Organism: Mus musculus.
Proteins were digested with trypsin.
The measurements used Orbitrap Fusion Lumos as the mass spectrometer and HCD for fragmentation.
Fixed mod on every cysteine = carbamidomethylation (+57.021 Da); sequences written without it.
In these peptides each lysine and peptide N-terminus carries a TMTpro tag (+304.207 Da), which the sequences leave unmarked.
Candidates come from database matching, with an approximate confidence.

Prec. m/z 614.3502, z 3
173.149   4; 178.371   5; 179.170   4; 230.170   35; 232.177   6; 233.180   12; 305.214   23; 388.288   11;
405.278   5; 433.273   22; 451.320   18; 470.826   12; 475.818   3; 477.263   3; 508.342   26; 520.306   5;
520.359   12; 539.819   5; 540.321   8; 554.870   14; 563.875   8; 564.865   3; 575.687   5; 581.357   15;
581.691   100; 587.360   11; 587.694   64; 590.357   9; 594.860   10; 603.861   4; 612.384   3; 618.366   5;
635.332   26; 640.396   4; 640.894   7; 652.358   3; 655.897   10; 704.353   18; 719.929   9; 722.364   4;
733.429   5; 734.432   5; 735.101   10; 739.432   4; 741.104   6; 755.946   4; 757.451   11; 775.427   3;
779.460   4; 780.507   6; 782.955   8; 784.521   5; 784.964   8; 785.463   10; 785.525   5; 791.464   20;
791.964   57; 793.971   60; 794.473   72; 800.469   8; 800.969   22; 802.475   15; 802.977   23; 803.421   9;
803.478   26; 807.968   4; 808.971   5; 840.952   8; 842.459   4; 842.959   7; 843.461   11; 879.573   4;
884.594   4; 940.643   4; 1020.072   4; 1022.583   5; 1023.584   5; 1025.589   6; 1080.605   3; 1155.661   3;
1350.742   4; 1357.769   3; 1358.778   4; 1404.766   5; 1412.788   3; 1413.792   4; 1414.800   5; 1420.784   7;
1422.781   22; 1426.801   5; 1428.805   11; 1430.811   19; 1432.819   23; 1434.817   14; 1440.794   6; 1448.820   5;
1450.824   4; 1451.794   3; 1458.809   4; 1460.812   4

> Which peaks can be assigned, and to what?
ion	m/z
y1	451.320
y2	508.342
y3	940.643
y3^2	470.826
y4^2	520.359
y5^2	603.861
b1	433.273
b2	520.306
b3	635.332
y5-98^2	554.870
y5-18^2	594.860
y6-98^2	612.384
y7-98^2	655.897
b4-98	704.353
b5-98	803.421
b6-98^2	618.366
a1	405.278
prec-98^3	581.691
cleaved tag	305.214

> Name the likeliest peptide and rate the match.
{"QSDS(ph)VKGK": "high, 99%"}

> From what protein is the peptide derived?
Small EDRK-rich factor 2 (Serf2, P84102), residues 18 to 25.

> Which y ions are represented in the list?
y1, y2, y3, y4 and y5.

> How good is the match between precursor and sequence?
The m/z should be 614.3498 in theory, so the error is +0.6 ppm.

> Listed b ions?
b1, b2 and b3.